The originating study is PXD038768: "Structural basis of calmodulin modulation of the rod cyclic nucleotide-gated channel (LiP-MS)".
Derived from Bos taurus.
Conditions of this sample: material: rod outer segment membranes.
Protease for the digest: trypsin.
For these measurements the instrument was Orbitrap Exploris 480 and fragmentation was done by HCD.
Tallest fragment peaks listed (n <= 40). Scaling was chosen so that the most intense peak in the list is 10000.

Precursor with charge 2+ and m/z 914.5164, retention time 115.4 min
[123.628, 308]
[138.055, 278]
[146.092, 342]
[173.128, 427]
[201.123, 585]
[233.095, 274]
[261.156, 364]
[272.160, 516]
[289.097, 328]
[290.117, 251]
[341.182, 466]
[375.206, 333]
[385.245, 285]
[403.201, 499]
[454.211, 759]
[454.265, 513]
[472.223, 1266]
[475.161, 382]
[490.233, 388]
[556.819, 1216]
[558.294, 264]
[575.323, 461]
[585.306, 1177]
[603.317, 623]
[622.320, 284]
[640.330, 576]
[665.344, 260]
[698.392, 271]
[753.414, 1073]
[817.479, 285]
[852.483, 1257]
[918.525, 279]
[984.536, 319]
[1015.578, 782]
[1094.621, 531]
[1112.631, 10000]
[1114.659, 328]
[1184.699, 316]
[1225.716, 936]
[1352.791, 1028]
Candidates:
  SIMTGLLPPTSGTVLVGGK [0.90]
Modifications: none
Chemical formula: C81H142N20O25S
Calculated mass: 1827.0176 Da
Mass error: +0.4 ppm
Matched intensity: 69%
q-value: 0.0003
Protein match: Retinal-specific phospholipid-transporting ATPase ABCA4 (ABCA4, F1MWM0)
Protein's organism: Bos taurus
Precursor neutral mass: 1827.018 Da
Termini: one end was not made by the enzyme
Residues the ladder does not order: S1-I2, M3-G5, S11-V16, G17-K19
Fragment assignments:
[123.628, 308] unknown
[138.055, 278] unknown
[146.092, 342] unknown
[173.128, 427] a2
[201.123, 585] b2
[233.095, 274] int(MT)
[261.156, 364] y3
[272.160, 516] int(TGL)
[289.097, 328] unknown
[290.117, 251] int(MTG)
[341.182, 466] unknown
[375.206, 333] unknown
[385.245, 285] int(TGLL)
[403.201, 499] int(IMTG)
[454.211, 759] unknown
[454.265, 513] unknown
[472.223, 1266] b5-H2O
[475.161, 382] unknown
[490.233, 388] b5
[556.819, 1216] y12++
[558.294, 264] unknown
[575.323, 461] a6
[585.306, 1177] b6-H2O
[603.317, 623] b6
[622.320, 284] unknown
[640.330, 576] unknown
[665.344, 260] unknown
[698.392, 271] b7-H2O
[753.414, 1073] unknown
[817.479, 285] y9
[852.483, 1257] unknown
[918.525, 279] y10
[984.536, 319] unknown
[1015.578, 782] y11
[1094.621, 531] y12-H2O
[1112.631, 10000] y12
[1114.659, 328] unknown
[1184.699, 316] unknown
[1225.716, 936] y13
[1352.791, 1028] unknown